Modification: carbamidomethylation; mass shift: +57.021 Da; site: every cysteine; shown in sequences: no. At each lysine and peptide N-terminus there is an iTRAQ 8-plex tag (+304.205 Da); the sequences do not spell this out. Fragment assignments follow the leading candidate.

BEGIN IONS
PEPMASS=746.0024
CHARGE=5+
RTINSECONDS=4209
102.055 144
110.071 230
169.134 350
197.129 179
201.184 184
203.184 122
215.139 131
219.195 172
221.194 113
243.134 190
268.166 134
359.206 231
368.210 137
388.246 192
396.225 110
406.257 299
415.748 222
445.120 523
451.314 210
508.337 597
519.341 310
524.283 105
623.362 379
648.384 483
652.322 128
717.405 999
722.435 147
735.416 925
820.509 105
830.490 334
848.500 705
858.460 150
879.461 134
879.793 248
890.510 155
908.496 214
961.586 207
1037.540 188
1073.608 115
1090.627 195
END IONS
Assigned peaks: 451.314 y1, 508.337 y2, 623.362 y3, 722.435 y4, 908.496 y6, 1037.540 y7, 652.322 y9^2+, 879.461 y21^3+, 406.257 b1, 519.341 b2, 648.384 b3, 735.416 b4, 848.500 b5, 961.586 b6, 1090.627 b7, 717.405 b4-H2O, 830.490 b5-H2O, 1073.608 b17-NH3^2+, 820.509 a5, 169.134 internal PV-CO, 197.129 internal PV, 215.139 internal IE-CO, 243.134 internal IE, 268.166 internal PVA, 396.225 internal PVAQ, 524.283 internal PVAQQ, 102.055 E immonium, 110.071 H immonium, 879.793 y21^3+ isotope
Call: TIESILEPVAQQISHLVIM(ox)HEEGEVDGK (0.99)
Modified residues: oxidation on M19
Calculated monoisotopic mass: 3724.9807 Da
Precursor error: -1.4 ppm
Backbone bonds with an ion: 14 of 27
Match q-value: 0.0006
From protein: Vinculin (Vcl, P85972)
Location: 8-35
Neutral mass: 3724.976 Da
Residues whose order the peaks leave open: P8-M19, H20-E21, G23-E24

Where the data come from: Source organism: Rattus rattus. The sample: material: INS-1E insulinoma cells; strain: INS-1E. Digest: trypsin. Mass spectrometer: LTQ Orbitrap Velos. Fragmentation method: HCD.